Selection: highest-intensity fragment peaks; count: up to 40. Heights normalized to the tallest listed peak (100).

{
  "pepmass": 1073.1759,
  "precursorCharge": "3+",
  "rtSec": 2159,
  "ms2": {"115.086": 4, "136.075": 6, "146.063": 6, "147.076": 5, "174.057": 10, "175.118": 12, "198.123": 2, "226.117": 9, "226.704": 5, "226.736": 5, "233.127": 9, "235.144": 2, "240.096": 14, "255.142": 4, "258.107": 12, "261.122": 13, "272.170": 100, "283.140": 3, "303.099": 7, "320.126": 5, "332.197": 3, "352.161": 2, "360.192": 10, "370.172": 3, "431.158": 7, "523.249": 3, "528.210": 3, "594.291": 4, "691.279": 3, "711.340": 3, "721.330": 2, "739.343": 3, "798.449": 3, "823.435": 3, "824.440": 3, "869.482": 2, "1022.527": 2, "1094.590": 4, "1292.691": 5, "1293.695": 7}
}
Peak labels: 175.118 = y1, 272.170 = y2, 798.449 = y8, 869.482 = y9, 1094.590 = y11, 1292.691 = y13, 174.057 = b1, 303.099 = b2, 431.158 = b3, 528.210 = b4, 691.279 = b5, 255.142 = y2-NH3, 370.172 = y3-NH3, 146.063 = a1, 198.123 = internal-QP-CO, 226.117 = internal-QP, 233.127 = internal-PY-CO, 240.096 = internal-EQ-H2O, 258.107 = internal-EQ, 261.122 = internal-PY, 283.140 = internal-PQG, 360.192 = internal-PYV, 523.249 = internal-PYVY, 594.291 = internal-PYVYA, 136.075 = imm Y, 1293.695 = y13 iso1
Candidate sequences:
- [+42.0106]-MEQPYVYAYPQGSGPSGAPTPQAGGVVVDPR - 90%
Modifications: acetylation on the N-terminus | Calculated monoisotopic mass: 3216.5186 Da | Error: -4.0 ppm | Bond coverage: 11 of 30 | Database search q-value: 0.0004 | Order not fixed by the main ion series: V6-A18, P19-T20, P21-Q22, G24-D29

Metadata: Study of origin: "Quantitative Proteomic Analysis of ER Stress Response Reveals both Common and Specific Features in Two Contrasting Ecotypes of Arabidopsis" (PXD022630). The specimen is from Arabidopsis thaliana. Sample conditions: material: whole seedlings. Protease for the digest: trypsin. For these measurements the instrument was Q Exactive and fragmentation was done by HCD.